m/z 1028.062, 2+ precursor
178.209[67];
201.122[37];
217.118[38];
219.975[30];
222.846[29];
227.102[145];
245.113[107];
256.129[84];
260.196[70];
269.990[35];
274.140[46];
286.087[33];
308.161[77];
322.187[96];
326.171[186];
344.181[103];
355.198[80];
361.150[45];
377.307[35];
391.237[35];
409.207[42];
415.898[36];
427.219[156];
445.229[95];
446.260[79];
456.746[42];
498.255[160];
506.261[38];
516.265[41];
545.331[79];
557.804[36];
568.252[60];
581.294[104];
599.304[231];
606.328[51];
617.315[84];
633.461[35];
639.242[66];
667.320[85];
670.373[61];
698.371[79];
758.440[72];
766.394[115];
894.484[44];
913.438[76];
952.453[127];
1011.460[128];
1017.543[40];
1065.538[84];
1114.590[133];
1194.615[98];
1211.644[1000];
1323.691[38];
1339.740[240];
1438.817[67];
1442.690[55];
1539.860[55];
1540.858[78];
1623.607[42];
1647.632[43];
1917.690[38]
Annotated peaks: 260.196: y2, 446.260: y4, 545.331: y5, 758.440: y7, 1017.543: y9, 1114.590: y10, 557.804: y10^2, 1211.644: y11, 606.328: y11^2, 1339.740: y12, 670.373: y12^2, 1438.817: y13, 1539.860: y14, 245.113: b2, 344.181: b3, 445.229: b4, 516.265: b5, 617.315: b6, 1194.615: y11-NH3, 227.102: b2-H2O, 326.171: b3-H2O, 427.219: b4-H2O, 498.255: b5-H2O, 599.304: b6-H2O, 698.371: b7-H2O, 217.118: a2, 201.122: int. TV, 256.129: int. TAT-H2O, 274.140: int. TAT, 568.252: int. PPC(cam)VN, 667.320: int. PPC(cam)VNV, 1540.858: y14 iso1
Interpretation: (ac)-TTVTATVKPPC(cam)VNVVGEIK - 90%
PTMs: acetylation on the N-terminus and carbamidomethylation on C11 | Cleavages seen: 13 of 18 | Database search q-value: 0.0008 | Organism: Flavobacterium johnsoniae | Neutral mass: 2054.109 Da | Residues the ladder does not order: T1-T2, C11-V12, N13-V14, G16-E17, I18-K19

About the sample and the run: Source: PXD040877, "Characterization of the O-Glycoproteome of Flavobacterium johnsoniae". The analysed material came from Flavobacterium johnsoniae UW101. Protein digestion was performed with trypsin. Measured on Orbitrap Fusion Lumos.